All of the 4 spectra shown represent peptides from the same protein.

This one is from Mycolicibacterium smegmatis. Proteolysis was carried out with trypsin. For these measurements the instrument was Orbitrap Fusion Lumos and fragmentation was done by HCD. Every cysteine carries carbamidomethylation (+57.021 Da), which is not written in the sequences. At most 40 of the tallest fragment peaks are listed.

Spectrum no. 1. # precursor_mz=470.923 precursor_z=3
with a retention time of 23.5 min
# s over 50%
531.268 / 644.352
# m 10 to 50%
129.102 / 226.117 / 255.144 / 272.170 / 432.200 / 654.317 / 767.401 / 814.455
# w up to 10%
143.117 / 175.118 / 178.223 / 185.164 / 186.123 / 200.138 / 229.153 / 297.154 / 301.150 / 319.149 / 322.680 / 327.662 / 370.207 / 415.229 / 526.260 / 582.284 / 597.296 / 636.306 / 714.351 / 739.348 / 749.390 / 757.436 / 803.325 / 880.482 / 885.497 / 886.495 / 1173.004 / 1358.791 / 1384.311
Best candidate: GKDPQAGLIVCPR
Probability: 99%
Other possibilities: none
Peak annotations:
y1+	175.12
b2+	186.12
internal-PQ	226.12
y2-NH3+	255.14
y2+	272.17
internal-PQA	297.15
b3+	301.15
b7-NH3++	319.15
y5++	322.68
b7++	327.66
internal-QAGL	370.21
y3+	432.20
b5+	526.26
y4+	531.27
b6+	597.30
b7-H2O+	636.31
y5+	644.35
b7+	654.32
b8-H2O+	749.39
y6+	757.44
b8+	767.40
y7+	814.46
b9+	880.48
y8+	885.50

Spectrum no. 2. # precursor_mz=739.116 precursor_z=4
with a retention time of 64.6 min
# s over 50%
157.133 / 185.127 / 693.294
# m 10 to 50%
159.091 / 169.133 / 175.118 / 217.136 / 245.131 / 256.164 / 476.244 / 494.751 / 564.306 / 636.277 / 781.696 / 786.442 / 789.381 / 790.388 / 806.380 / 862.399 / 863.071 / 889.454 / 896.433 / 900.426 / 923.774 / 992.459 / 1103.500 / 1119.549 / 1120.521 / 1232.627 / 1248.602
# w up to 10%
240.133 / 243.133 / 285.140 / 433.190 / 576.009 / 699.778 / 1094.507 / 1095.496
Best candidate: AIAILEHWNDNWLEKQWLGCSVDR
Probability: 99%
Other possibilities: none
Peak annotations:
a2+	157.13
imm(W)	159.09
y1+	175.12
b2+	185.13
internal-LE	243.13
b3+	256.16
y4+	476.24
y5+	636.28
y6+	693.29
y18+++	781.70
y7+	806.38
y20+++	862.40
y22+++	923.77
y8+	992.46
y17-H2O++	1094.51
y17++	1103.50
y9+	1120.52
y10+	1248.60

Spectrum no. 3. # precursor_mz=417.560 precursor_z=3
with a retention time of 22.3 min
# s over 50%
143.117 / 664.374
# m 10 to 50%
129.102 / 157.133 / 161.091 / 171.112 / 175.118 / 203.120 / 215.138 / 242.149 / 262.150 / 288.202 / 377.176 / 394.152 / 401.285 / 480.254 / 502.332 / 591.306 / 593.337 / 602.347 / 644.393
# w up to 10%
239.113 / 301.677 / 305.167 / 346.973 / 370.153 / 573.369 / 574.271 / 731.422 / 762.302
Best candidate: THMPPNATLIR
Probability: 99%
Other possibilities: none
Peak annotations:
y1+	175.12
b2+	239.11
y2+	288.20
b3+	370.15
y3+	401.29
y4+	502.33
y5+	573.37
Probably mixed in: AVAIAYAR [z=2] - b2+ 171.11, b3+ 242.15, y4+ 480.25, y5+ 593.34, y6+ 664.37

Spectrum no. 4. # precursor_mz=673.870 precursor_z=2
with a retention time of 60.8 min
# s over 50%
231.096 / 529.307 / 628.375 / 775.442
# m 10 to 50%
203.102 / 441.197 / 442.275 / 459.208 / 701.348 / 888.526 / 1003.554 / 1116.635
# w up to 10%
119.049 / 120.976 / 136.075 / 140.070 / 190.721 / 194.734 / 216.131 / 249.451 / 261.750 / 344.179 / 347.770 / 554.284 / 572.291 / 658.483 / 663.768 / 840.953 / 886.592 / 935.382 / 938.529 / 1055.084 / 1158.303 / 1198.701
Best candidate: TELDLFVSPLGR
Probability: 99%
Other possibilities: none
Peak annotations:
a2+	203.10
b2+	231.10
b3+	344.18
b4-H2O+	441.20
y4+	442.28
b4+	459.21
y5+	529.31
b5-H2O+	554.28
b5+	572.29
y6+	628.38
b6-H2O+	701.35
y7+	775.44
y8+	888.53
y9+	1003.55
y10+	1116.64

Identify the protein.
Hydrogenase-2, large subunit (hybC, A0QUM7).

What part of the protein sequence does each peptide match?
TELDLFVSPLGR (2-13), GKDPQAGLIVCPR (48-60), THMPPNATLIR (83-93), AIAILEHWNDNWLEKQWLGCSVDR (187-210).

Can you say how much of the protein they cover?
A total of 60 of 535 residues (11%).